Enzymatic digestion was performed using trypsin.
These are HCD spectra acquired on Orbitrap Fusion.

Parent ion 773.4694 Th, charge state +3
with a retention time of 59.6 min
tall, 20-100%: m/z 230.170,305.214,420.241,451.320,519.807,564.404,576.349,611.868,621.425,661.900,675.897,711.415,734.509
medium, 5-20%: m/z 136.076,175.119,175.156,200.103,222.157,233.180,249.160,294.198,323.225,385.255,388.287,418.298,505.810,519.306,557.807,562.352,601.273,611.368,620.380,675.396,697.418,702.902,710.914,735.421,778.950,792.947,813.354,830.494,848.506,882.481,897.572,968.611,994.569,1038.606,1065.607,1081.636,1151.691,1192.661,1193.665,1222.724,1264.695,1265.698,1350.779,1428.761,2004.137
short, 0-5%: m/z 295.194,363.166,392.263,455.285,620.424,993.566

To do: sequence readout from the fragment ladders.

The neutral mass of the precursor (m/z 773.4694, 3+) is 2317.386 Da.

Stepping through the y ions from the C-terminus, beginning from water plus a proton (19.018):
y1 451.320: +432.302 = K(+304.21)
y2 564.404: +113.084 = L/I
y3 621.425: +57.021 = G
y4 734.509: +113.084 = L/I
y5 897.572: +163.063 = Y
y6 968.611: +71.039 = A
Between the last y ion and the whole peptide (MH+): 1349.78 = residues left unassigned

b ladder, starting at 1.007 for a proton, read from the N-terminus:
b1 420.241: +419.234 = D with the terminal +304.21
b? 1038.606: +618.365 = tentatively K(+304.21) + W, order unknown
b? 1151.691: +113.085 = L/I
b? 1222.724: +71.033 = A
b? 1350.779: +128.055 = Q

What the steps support is [TMTpro]-D<618.365>LAQAYLGLK[TMTpro]; they leave the rest open. Leu and Ile weigh the same, so both are written L.

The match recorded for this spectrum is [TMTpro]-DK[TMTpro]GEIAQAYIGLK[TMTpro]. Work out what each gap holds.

The gap of 618.365 is K[TMTpro]GE, calculated 618.366.
Total: 2317.383 Da calculated, 2317.386 Da from the precursor.

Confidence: high
Annotation:
| m/z | ion |
|---|---|
| 675.897 | b(7)²⁺ |
| 621.425 | y(3) |
| 451.320 | y(1) |
| 519.807 | b(4)²⁺ |
| 711.415 | b(8)²⁺ |
| 611.868 | b(6)²⁺ |
| 734.509 | y(4) |
| 576.349 | b(5)²⁺ |
| 420.241 | b(1) |
| 305.214 | whole tag |
| 564.404 | y(2) |
| 897.572 | y(5) |
| 792.947 | b(9)²⁺ |
| 136.076 | imm. Y |
| 1038.606 | b(4) |
| 968.611 | y(6) |
| 1222.724 | b(6) |
| 200.103 | internal AQ |
| 702.902 | b(8)-NH3²⁺ |
| 1151.691 | b(5) |
| 1350.779 | b(7) |
| 363.166 | internal QAY |
| 455.285 | b(3)²⁺ |